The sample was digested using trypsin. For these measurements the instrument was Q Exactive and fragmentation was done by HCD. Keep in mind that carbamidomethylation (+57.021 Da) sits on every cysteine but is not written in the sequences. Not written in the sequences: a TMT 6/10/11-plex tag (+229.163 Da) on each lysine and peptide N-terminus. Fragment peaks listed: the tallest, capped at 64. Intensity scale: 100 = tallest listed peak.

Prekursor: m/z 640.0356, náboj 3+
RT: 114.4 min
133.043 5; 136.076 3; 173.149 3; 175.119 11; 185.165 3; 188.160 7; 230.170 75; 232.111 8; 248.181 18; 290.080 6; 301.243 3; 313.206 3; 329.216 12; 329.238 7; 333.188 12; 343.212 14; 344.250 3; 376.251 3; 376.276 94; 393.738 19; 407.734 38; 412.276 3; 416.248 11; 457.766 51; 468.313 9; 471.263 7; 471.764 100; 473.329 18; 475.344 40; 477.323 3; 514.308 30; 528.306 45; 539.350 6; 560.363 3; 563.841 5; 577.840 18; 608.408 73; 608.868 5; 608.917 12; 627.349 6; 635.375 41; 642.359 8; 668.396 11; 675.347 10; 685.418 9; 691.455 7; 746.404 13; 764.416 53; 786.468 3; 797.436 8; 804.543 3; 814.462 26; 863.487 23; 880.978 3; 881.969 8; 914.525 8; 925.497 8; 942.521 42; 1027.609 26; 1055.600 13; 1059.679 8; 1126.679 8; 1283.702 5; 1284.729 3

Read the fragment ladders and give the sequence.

The uncharged mass of the precursor at m/z 640.0356 (3+) is 1917.085 Da.

The y ladder begins at 19.018 (water plus a proton) and is read from the C-terminus:
y1 376.276: +357.258 = K(+229.16)
y2 475.344: +99.068 = V
y3 635.375: +160.031 = C(+57.02)
y4 764.416: +129.041 = E
y5 863.487: +99.071 = V
From the final y ion to the whole peptide (MH+): 1054.61 = residues not identified by this step

b ions: N-terminus first, starting mass one proton (1.007):
b(n) 685.418: +684.411 = residues not identified by this step
b(n) 814.462: +129.044 = E
b(n) 942.521: +128.059 = Q
b(n) 1055.600: +113.079 = L/I

Reading, N- to C-terminus: (684.411 Da)EQLVECVK (unresolved stretches are given as masses). Leu and Ile weigh the same, so both are written L.

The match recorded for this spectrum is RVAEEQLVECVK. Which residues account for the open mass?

684.411 Da is (tmt)-RVAE, whose residues add up to 684.412.
Its calculated mass is 1917.076 Da, and the precursor gives 1917.085.

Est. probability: 98%
Annotated peaks:
y1 +K	376.276
y2 +V	475.344
y3 +C	635.375
y4 +E	764.416
y5 +V	863.487
b4	685.418
b4^2	343.212
b5 +E	814.462
b5^2	407.734
b6 +Q	942.521
b6^2	471.764
b7 +L	1055.600
b7^2	528.306
b8^2 +V	577.840
b9^2 +E	642.359
y4-18	746.404
b2-17	468.313
b3-17	539.350
b4-17	668.396
b5-17	797.436
b6-17	925.497
a5	786.468
a6	914.525
a7	1027.609
internal EC	290.080
Imm-C(cam)	133.043
whole tag	230.170